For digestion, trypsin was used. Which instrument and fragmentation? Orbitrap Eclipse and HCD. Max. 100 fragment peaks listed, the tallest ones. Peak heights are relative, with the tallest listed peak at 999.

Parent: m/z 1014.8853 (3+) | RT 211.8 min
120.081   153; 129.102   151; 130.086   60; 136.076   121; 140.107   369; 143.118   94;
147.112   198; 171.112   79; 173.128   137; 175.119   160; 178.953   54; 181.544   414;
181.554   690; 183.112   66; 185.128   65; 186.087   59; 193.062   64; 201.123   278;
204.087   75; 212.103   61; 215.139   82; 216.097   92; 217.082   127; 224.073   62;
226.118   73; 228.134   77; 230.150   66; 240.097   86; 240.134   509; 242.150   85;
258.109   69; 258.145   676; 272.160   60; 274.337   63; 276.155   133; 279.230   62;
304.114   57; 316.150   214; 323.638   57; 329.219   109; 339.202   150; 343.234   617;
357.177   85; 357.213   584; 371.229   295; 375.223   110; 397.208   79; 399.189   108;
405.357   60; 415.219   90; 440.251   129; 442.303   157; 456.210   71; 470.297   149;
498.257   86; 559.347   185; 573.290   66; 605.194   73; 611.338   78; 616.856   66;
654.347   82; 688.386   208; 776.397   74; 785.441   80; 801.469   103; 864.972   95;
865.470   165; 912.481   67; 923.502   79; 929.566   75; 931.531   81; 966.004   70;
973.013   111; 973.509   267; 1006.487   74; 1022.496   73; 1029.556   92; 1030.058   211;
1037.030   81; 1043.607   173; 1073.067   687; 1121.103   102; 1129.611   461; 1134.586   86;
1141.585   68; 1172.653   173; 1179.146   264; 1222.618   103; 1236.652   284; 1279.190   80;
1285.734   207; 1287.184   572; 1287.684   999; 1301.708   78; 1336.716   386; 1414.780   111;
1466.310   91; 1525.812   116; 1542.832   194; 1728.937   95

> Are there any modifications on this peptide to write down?
Yes (propionylation on K24).

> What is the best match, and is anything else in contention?
1. ISGLVTDVISLTDSVQELENKIEK[Propionyl]VEK, probable, 90%

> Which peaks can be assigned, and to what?
129.102: y1-H2O
130.086: y1-NH3
143.118: int GL-CO
147.112: y1
171.112: int GL
173.128: a2
183.112: b2-H2O
201.123: b2
215.139: int LT
217.082: int TD
228.134: int VQ
230.150: a3
240.097: int QE-H2O
240.134: b3-H2O
258.109: int QE
258.145: b3
276.155: y2
304.114: int TDS
316.150: int VTD
343.234: a4
357.177: int VQE
357.213: y3-H2O
371.229: b4
375.223: y3
415.219: int VTDV
442.303: a5
470.297: b5
559.347: y4
688.386: y5
785.441: b8
801.469: y6
864.972: y14²⁺
865.470: y14²⁺+i
929.566: y7
973.013: y16²⁺
1029.556: y17²⁺
1030.058: y17²⁺+i
1043.607: y8
1073.067: y18²⁺
1121.103: y19-NH3²⁺
1129.611: y19²⁺
1172.653: y9
1179.146: y20²⁺
1236.652: y21²⁺
1285.734: y10
1287.184: y22²⁺
1287.684: y22²⁺+i
1336.716: y23²⁺
1414.780: y11
1525.812: y12-NH3
1542.832: y12
1728.937: y14